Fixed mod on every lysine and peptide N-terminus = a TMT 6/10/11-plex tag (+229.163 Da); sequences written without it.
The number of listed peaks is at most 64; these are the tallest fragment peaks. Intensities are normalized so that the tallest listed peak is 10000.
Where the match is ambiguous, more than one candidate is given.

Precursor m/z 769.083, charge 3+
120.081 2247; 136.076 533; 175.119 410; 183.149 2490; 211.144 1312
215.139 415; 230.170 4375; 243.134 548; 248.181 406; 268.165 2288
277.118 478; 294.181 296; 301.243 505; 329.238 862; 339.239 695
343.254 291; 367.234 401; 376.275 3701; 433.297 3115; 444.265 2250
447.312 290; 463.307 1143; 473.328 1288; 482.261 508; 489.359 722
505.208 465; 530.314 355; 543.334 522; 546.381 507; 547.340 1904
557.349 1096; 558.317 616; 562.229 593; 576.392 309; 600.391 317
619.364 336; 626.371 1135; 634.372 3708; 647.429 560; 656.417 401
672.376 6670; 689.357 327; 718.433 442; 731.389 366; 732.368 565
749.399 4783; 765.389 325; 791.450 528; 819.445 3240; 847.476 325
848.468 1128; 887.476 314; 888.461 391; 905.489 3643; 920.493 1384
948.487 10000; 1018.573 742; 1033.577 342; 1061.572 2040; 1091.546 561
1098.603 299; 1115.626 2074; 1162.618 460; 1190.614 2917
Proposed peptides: {"VDIDFEIEPLGVDSNGK": "99%"}
Mods: only the fixed ones
Explained intensity: 85%
Bond coverage: 16 of 16
Measured neutral mass: 2304.227 Da
Peak labels:
immonium F 120.08
internal-PL-CO 183.15
internal-PL 211.14
internal-EI-CO 215.14
cleaved tag 230.17
internal-EI 243.13
internal-PLG 268.17
internal-FE 277.12
a1 301.24
b1 329.24
internal-PLGV 367.23
y1 376.28
y2 433.30
b2 444.27
internal-PLGVD 482.26
y3-NH3 530.31
y3 547.34
b3 557.35
y9(2+) 558.32
y4 634.37
b4 672.38
y5-H2O 731.39
y5-NH3 732.37
y5 749.40
a5 791.45
b5 819.45
y6 848.47
y7-H2O 887.48
y7-NH3 888.46
y7 905.49
a6 920.49
b6 948.49
y8 1018.57
a7 1033.58
b7 1061.57
y9-NH3 1098.60
y9 1115.63
a8 1162.62
b8 1190.61

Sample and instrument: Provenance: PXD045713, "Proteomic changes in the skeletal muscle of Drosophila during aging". Organism: Drosophila melanogaster. Proteins were proteolysed with trypsin. Peptides were fragmented with HCD and the spectra were recorded on Orbitrap Fusion.